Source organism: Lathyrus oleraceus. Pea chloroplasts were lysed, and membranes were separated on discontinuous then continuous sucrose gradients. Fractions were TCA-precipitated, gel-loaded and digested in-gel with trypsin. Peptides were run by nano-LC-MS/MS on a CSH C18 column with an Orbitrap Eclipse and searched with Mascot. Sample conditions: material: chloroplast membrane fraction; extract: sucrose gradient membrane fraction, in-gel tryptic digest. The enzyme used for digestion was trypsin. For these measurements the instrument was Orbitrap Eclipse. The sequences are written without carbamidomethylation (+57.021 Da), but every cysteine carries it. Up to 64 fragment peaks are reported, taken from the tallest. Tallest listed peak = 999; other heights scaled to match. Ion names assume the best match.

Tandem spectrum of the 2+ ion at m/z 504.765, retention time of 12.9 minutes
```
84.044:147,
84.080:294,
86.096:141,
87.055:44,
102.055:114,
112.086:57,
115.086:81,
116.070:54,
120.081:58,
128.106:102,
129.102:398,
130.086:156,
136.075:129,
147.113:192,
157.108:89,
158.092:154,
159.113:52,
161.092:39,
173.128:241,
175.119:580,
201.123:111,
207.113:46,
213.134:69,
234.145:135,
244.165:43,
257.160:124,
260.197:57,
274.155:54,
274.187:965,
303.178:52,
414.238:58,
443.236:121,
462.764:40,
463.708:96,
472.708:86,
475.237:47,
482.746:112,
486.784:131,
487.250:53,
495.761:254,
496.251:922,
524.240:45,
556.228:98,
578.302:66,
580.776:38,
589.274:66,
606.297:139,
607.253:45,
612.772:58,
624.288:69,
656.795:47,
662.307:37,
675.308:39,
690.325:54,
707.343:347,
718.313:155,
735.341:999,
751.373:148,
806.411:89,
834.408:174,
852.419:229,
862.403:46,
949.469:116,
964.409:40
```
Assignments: y1 175.119, y2 274.187, y6 751.373, y7 852.419, b4 443.236, b5 606.297, b6 735.341, b7 834.408, y1-H2O 157.108, y1-NH3 158.092, y2-NH3 257.160, b5-NH3 589.274, b6-NH3 718.313, a5 578.302, a6 707.343, a7 806.411, precursor-H2O++ 495.761, precursor-NH3++ 496.251, imm E-H2O 84.044, imm N 87.055, imm E 102.055, imm R-NH3 112.086, imm Y 136.075
Candidates:
  RTANYEVR (prob. 0.99)
Mods: none; Chemical formula: C42H69N15O14; Theoretical neutral mass: 1007.5148 Da; Explained intensity: 62%; Bonds covered: 6 of 7; From protein: SOUL heme-binding family protein (KIW84_010657, A0A9D5BA31); Residues: 228-235; Order not fixed by the main ion series: A3-N4